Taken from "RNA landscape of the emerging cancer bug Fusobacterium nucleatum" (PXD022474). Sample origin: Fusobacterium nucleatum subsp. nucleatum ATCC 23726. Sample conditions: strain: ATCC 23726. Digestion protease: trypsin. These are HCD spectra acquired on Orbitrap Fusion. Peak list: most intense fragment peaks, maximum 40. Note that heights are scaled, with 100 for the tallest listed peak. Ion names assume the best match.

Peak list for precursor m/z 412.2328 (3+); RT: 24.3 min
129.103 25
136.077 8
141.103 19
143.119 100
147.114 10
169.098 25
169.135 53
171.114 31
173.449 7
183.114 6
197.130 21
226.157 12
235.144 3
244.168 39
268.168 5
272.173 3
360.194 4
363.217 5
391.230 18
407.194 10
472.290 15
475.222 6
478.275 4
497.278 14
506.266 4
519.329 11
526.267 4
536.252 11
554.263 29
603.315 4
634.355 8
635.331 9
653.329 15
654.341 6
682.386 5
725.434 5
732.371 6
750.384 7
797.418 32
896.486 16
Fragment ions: 147.114 (y1 +K), 244.168 (y2 +P), 391.230 (y3 +F), 519.329 (y4 +K), 634.355 (y5 +D), 797.418 (y6 +Y), 896.486 (y7 +V), 497.278 (y8++ +P), 171.114 (b2 +AV), 129.103 (y1-H2O), 226.157 (y2-H2O), 143.119 (a2), 141.103 (int AP-CO), 169.098 (int AP), 169.135 (int PV-CO), 197.130 (int PV), 268.168 (int VAP), 360.194 (int PVY), 407.194 (int YDK), 475.222 (int PVYD), 554.263 (int YDKF), 603.315 (int PVYDK), 750.384 (int PVYDKF), 136.077 (imm(Y))
Suggested sequence: AVAPVYDKFPK (99%)
Modifications: none; Calculated monoisotopic mass: 1233.6758 Da; Matched intensity: 82%; Neutral mass: 1233.677 Da; Order taken from the database: A1-V2